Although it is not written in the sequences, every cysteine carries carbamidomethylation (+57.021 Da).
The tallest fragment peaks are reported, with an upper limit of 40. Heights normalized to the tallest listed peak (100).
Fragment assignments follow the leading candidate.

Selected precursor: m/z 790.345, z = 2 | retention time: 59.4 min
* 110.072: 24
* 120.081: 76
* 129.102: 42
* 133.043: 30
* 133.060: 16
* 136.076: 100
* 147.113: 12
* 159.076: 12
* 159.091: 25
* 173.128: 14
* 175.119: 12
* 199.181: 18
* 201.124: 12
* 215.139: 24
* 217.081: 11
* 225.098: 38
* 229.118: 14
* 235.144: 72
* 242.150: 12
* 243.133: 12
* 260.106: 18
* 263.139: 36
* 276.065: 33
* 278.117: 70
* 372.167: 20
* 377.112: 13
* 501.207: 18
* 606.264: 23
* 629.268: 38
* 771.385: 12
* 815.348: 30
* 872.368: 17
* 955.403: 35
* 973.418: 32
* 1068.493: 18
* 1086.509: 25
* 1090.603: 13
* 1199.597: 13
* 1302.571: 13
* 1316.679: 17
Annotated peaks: y2 278.117, b2 225.098, b3 372.167, b4 501.207, b5 629.268, b6 815.348, b7 872.368, b8 973.418, b9 1086.509, b11 1302.571, y2-H2O 260.106, b8-H2O 955.403, b9-H2O 1068.493, internal GT 159.076, internal TL 215.139, internal TD 217.081, internal DC 276.065, internal TDC 377.112, H immonium 110.072, F immonium 120.081, C(cam) immonium 133.043, W immonium 159.091
Sequence: SHFEQWGTLTDCV
Confidence: secure, 99%
Mods: only the fixed ones | Calculated monoisotopic mass: 1578.6773 Da | Matched intensity: 58% | Bonds covered: 9 of 12 | Peptide ends: one end was not made by the enzyme | Residues the ladder does not order: S1-H2, T10-D11, C12-V13

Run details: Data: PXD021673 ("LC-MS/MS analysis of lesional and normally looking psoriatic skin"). Sample source (organism): Homo sapiens. Label-free proteomics of skin biopsies comparing lesional and normally looking (uninvolved) skin of plaque psoriasis patients with skin of healthy volunteers. Each patient gave a paired lesional and uninvolved biopsy; volunteers gave one biopsy each (5 per group). Differentially expressed proteins were examined for metabolic changes and estrogen-responsive proteins. Proteins were subjected to digestion with trypsin. Spectra from Q Exactive, fragmentation method HCD.